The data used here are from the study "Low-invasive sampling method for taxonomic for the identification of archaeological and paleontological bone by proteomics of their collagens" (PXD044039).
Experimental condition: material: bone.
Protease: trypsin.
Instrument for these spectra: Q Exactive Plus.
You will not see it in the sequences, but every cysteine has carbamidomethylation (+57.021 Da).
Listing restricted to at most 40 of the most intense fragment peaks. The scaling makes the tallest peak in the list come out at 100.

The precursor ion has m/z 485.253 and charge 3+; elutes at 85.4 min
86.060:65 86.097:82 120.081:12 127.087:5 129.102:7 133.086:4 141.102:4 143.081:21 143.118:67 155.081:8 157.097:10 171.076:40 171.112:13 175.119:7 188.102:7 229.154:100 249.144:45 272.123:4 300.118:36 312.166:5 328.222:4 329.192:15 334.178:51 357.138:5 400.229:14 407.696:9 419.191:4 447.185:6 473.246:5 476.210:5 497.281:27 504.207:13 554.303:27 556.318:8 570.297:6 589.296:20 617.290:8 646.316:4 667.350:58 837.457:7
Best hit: GIP(+15.99)GEFGLP(+15.99)GPAGPR
Certainty: 0.35
Lower-ranked matches: GLP(+15.99)GEFGLP(+15.99)GPAGPR, 0.35
Ion assignments (top candidate):
86.060 65 unassigned
86.097 82 imm L/I
120.081 12 imm F
127.087 5 GP-CO internal
129.102 7 unassigned
133.086 4 unassigned
141.102 4 unassigned
143.081 21 P(+15.99)G-CO internal
143.118 67 a(2)
155.081 8 GP internal
157.097 10 unassigned
171.076 40 P(+15.99)G internal
171.112 13 b(2)
175.119 7 y(1)
188.102 7 unassigned
229.154 100 unassigned
249.144 45 y(5)^2
272.123 4 unassigned
300.118 36 P(+15.99)GE internal
312.166 5 y(3)-NH3
328.222 4 unassigned
329.192 15 y(3)
334.178 51 y(7)^2
357.138 5 unassigned
400.229 14 y(4)
407.696 9 unassigned
419.191 4 unassigned
447.185 6 P(+15.99)GEF internal
473.246 5 unassigned
476.210 5 unassigned
497.281 27 y(5)
504.207 13 P(+15.99)GEFG internal
554.303 27 y(6)
556.318 8 unassigned
570.297 6 unassigned
589.296 20 a(6)
617.290 8 b(6)
646.316 4 unassigned
667.350 58 y(7)
837.457 7 y(9)